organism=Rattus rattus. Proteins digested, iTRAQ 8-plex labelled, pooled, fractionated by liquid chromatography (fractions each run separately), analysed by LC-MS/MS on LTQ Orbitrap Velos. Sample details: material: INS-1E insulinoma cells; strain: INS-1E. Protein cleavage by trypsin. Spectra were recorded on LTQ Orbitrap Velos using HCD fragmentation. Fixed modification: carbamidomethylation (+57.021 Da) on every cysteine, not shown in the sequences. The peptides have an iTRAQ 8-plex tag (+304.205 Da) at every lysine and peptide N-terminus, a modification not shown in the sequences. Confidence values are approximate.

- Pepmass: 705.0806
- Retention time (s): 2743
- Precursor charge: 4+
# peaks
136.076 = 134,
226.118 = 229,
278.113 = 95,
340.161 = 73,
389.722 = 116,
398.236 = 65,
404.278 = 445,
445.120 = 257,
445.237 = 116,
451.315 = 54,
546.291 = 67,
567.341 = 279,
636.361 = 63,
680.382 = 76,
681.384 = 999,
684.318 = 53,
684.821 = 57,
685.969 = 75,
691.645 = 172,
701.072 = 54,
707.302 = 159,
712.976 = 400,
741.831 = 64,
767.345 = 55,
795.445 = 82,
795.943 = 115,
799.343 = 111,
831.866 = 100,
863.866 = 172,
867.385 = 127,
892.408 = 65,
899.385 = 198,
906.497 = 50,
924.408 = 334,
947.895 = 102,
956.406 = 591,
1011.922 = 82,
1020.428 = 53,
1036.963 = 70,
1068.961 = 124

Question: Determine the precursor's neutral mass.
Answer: Take the m/z, subtract 1.00728, multiply what remains by 4, and you get 2816.293 Da.

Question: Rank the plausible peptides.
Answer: VYNPQNAEDDM[+15.9949]IEM[+15.9949]EEERLR
Estimated confidence: 99%

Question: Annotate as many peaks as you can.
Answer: 684.32 [y10++], 741.83 [y11++], 799.34 [y12++], 863.87 [y13++], 899.39 [y14++], 956.41 [y15++], 1020.43 [y16++], 1068.96 [y17++], 712.98 [y17+++], 404.28 [b1], 567.34 [b2], 681.38 [b3], 906.50 [b5], 767.35 [y12-CH4SO++], 831.87 [y13-CH4SO++], 867.39 [y14-CH4SO++], 924.41 [y15-CH4SO++], 947.90 [y15-NH3++], 1011.92 [y16-NH3++], 1036.96 [y17-CH4SO++], 226.12 [int(PQ)], 278.11 [int(YN)], 340.16 [int(NPQ)], 136.08 [imm. Y], 684.82 [y10++ M+1]

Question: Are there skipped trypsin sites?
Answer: 1 missed, following R18.

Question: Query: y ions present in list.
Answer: y10, y11, y12, y13, y14, y15, y16 and y17.